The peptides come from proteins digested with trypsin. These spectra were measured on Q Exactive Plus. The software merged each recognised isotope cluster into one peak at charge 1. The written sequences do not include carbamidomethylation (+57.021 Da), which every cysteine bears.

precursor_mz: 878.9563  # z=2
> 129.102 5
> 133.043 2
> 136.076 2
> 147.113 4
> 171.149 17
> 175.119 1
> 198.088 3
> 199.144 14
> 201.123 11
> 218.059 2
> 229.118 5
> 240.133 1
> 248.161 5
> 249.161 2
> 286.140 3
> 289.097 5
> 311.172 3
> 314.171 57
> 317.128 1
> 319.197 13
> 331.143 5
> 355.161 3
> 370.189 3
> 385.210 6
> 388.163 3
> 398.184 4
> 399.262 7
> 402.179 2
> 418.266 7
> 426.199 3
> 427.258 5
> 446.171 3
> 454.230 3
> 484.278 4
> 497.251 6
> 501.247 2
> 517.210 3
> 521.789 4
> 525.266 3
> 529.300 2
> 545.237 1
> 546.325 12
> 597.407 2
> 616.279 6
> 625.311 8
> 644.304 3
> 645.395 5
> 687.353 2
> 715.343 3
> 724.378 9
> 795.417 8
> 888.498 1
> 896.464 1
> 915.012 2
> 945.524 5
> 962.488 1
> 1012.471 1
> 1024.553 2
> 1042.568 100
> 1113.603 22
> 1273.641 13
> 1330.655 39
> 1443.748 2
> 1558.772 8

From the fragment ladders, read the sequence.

Charge 2+ and m/z 878.9563 put the neutral mass of the precursor at 1755.898 Da.

y series, C-terminal end first, starting from the mass of water plus a proton (19.018):
y1 147.113: +128.095 = K
y2 248.161: +101.048 = T
y3 319.197: +71.036 = A
y4 418.266: +99.069 = V
y5 546.325: +128.059 = Q
y6 645.395: +99.070 = V
y8 888.498: +243.103 = a mass that would fit D + K, or D + Q, or E + N, or G + W
y9 945.524: +57.026 = G
y10 1042.568: +97.044 = P
y11 1113.603: +71.035 = A
y12 1273.641: +160.038 = C(+57.02)
y13 1330.655: +57.014 = G
y14 1443.748: +113.093 = L/I
y15 1558.772: +115.024 = D
Beyond the last y ion, up to the whole peptide (MH+): 198.13 = a mass that would fit V + V

b series | from N-terminus | start H+ (1.007):
b2 199.144: +198.137 = a mass that would fit V + V
b3 314.171: +115.027 = D
b4 427.258: +113.087 = L/I
b5 484.278: +57.020 = G
b6 644.304: +160.026 = C(+57.02)
b7 715.343: +71.039 = A

So far the sequence reads (198.137 Da)DLGCAPG(243.103 Da)VQVATK, with masses in place of the unread parts. L = Leu or Ile.

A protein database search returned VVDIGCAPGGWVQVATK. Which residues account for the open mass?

198.137: VV, 198.137 by calculation
243.103: GW, 243.101 by calculation
Whole peptide: calculated 1755.898 Da, measured 1755.898.

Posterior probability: 99%
Fragment assignments: 147.113 (y(1)+) | 248.161 (y(2)+) | 319.197 (y(3)+) | 418.266 (y(4)+) | 546.325 (y(5)+) | 645.395 (y(6)+) | 888.498 (y(8)+) | 945.524 (y(9)+) | 1042.568 (y(10)+) | 521.789 (y(10)++) | 1113.603 (y(11)+) | 1273.641 (y(12)+) | 1330.655 (y(13)+) | 1443.748 (y(14)+) | 1558.772 (y(15)+) | 199.144 (b(2)+) | 314.171 (b(3)+) | 427.258 (b(4)+) | 484.278 (b(5)+) | 644.304 (b(6)+) | 715.343 (b(7)+) | 129.102 (y(1)-H2O+) | 529.300 (y(5)-NH3+) | 1024.553 (y(10)-H2O+) | 171.149 (a(2)+) | 399.262 (a(4)+) | 687.353 (a(7)+) | 201.123 (internal-DI-CO) | 218.059 (internal-GC) | 229.118 (internal-DI) | 286.140 (internal-DIG) | 289.097 (internal-GCA) | 331.143 (internal-IGC) | 385.210 (internal-VDIG) | 398.184 (internal-PGGW) | 402.179 (internal-IGCA) | 446.171 (internal-DIGC) | 497.251 (internal-PGGWV) | 625.311 (internal-PGGWVQ) | 133.043 (imm. C(cam))